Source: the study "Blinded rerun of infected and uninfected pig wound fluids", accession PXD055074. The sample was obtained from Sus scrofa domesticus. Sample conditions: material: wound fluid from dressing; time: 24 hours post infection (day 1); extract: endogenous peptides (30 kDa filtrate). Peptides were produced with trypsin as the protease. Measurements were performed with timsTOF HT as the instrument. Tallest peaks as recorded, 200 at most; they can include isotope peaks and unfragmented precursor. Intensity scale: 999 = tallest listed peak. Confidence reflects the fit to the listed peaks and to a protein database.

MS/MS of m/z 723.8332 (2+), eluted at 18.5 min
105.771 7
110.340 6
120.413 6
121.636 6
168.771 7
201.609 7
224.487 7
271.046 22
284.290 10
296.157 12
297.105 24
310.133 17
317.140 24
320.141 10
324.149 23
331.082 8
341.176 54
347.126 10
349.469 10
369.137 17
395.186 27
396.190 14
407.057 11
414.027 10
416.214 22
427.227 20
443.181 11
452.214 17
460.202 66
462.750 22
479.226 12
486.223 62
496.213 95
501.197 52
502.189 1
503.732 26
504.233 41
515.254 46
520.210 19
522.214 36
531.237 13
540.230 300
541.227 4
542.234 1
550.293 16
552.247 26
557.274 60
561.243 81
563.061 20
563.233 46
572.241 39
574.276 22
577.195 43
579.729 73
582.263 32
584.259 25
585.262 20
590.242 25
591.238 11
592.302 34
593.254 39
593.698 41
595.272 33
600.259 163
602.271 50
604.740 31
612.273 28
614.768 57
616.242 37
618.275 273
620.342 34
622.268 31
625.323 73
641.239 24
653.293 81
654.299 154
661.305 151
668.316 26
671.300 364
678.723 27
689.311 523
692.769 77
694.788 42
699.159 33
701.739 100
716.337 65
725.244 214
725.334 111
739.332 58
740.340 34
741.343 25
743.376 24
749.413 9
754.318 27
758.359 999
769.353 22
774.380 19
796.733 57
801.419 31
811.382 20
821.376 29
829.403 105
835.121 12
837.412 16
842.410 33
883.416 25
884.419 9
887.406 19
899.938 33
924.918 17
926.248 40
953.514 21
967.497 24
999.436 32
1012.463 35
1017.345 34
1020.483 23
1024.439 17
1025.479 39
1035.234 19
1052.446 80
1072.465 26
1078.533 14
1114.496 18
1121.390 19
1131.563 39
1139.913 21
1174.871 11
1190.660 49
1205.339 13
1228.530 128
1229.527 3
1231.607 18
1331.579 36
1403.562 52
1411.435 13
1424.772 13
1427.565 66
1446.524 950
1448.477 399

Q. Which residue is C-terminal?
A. S (serine).

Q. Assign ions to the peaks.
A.
443.181,int PETD
501.197,b6-18
540.230,int PPETD
600.259,b7-18
618.275,b7
661.305,y6
671.300,b8-18
689.311,b8
758.359,y7
811.382,y8-18
829.403,y8
883.416,b10
884.419,b10 isotope
1012.463,b11
1025.479,y10-18
1228.530,b13
1229.527,b13 isotope

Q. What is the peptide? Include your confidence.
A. SAASSDVAPPETDIS (99%)

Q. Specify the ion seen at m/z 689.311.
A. The ion b8 gives the peak at m/z 689.311; it corresponds to the first 8 residues (SAASSDVA), charge 1+.

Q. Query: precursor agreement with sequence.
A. The theoretical value, m/z 723.8334, yields a relative error of -0.2 ppm.

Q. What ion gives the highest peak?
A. The peak at m/z 758.359 belongs to y7, i.e. the last 7 residues (PPETDIS), charge 1+.